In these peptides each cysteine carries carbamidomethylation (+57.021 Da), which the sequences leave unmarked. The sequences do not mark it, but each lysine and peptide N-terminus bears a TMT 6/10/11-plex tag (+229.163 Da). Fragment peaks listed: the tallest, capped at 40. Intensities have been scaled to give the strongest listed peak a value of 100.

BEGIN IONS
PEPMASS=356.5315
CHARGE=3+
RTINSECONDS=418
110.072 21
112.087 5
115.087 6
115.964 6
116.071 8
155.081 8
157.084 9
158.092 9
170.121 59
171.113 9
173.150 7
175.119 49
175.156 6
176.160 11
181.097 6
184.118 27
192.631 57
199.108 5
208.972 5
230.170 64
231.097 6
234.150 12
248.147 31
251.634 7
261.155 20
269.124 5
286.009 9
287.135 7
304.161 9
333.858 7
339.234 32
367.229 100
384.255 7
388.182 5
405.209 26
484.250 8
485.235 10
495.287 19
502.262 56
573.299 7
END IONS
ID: HQAPTER
Match probability: 99%
Close rivals: n/a
Modifications: only the fixed ones
Molecular formula: C42[13C]4H75N14[15N]O14
Calculated monoisotopic mass: 1066.5722 Da
Bond coverage: 6 of 6
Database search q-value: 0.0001
Organism: Homo sapiens
Observed mass: 1066.573 Da
Order not fixed by the main ion series: none
Annotation: y1 at 175.12 | y2 at 304.16 | y3 at 405.21 | y4 at 502.26 | y4^2 at 251.63 | y5 at 573.30 | b1 at 367.23 | b1^2 at 184.12 | b2 at 495.29 | b2^2 at 248.15 | y1-17 at 158.09 | y2-17 at 287.14 | y3-17 at 388.18 | y4-18 at 484.25 | y4-17 at 485.24 | a1 at 339.23 | int PT-28 at 171.11 | int PT-18 at 181.10 | int PT at 199.11 | int TE at 231.10 | imm H at 110.07 | imm R-17 at 112.09 | whole tag at 230.17

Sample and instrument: The sample material stems from Homo sapiens. Cleaved with trypsin. Peptides were fragmented with HCD and the spectra were recorded on Q Exactive HF.